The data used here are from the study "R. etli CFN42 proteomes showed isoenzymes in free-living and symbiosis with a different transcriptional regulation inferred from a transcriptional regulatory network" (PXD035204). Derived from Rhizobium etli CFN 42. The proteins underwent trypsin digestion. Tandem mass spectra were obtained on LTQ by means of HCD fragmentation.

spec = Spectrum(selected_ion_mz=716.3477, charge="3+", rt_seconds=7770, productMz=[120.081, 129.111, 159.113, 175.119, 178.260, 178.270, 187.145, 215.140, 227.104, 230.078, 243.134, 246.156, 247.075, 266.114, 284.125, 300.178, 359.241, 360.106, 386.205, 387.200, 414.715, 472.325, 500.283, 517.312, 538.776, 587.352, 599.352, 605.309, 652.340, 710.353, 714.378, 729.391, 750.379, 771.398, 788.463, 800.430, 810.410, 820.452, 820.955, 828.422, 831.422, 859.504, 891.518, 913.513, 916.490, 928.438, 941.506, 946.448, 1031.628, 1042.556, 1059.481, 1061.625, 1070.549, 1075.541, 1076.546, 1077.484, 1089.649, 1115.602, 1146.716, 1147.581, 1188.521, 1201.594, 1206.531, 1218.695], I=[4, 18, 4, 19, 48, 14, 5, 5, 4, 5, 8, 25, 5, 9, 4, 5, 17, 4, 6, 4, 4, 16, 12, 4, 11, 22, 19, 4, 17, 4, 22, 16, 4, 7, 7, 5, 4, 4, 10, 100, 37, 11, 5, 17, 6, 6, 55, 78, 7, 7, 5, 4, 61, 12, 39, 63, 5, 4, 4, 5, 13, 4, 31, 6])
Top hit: RTEIVDGGLEMDDEDLIAR
ID confidence: 99%
Close rivals: n/a
PTMs: none | Theoretical neutral mass: 2146.0212 Da | Error: +0.0 ppm | Matched intensity: 70% | Cleavages seen: 15 of 18 | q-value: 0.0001 | Protein: DNA gyrase subunit A (gyrA, Q2K8E2) | Residues: 484-502 | Taxon: Rhizobium etli | Stretches of unproven order: R1-E3, D13-E14
Matched peaks: 175.119 (y1) | 215.140 (internal EI-CO) | 230.078 (internal DGG) | 243.134 (internal EI) | 246.156 (y2) | 247.075 (internal MD) | 300.178 (b5(2+)) | 359.241 (y3) | 360.106 (internal DDE) | 386.205 (b7(2+)) | 387.200 (b3) | 414.715 (b8(2+)) | 472.325 (y4) | 500.283 (b4) | 587.352 (y5) | 599.352 (b5) | 714.378 (b6) | 771.398 (b7) | 800.430 (a8) | 810.410 (b8-H2O) | 828.422 (b8) | 831.422 (y7) | 913.513 (a9) | 928.438 (y8-H2O) | 941.506 (b9) | 946.448 (y8) | 1042.556 (a10) | 1059.481 (y9-H2O) | 1070.549 (b10) | 1077.484 (y9) | 1188.521 (y10-H2O) | 1201.594 (b11) | 1206.531 (y10)